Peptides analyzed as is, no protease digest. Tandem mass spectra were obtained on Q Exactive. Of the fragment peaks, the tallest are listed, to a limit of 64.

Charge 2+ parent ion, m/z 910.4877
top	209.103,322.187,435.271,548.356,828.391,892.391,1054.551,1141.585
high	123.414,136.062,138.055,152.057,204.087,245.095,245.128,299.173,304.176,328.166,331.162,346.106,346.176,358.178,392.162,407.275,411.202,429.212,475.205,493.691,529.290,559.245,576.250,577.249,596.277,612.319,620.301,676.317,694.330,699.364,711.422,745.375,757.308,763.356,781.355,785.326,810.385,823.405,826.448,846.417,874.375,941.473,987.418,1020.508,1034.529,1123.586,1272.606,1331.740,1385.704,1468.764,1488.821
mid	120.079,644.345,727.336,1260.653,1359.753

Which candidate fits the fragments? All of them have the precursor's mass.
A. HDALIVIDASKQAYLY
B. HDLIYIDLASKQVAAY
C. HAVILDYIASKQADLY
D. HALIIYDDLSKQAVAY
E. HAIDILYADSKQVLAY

Answer: D

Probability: 0.99
Peaks accounted for:
209.103: b2
299.173: int QAV
304.176: b3-H2O
322.187: b3
407.275: a4
435.271: b4
548.356: b5
699.364: b12++
711.422: b6
826.448: b7
941.473: b8
1054.551: b9
1123.586: b10-H2O
1141.585: b10
1272.606: y11
1385.704: y12
1468.764: b13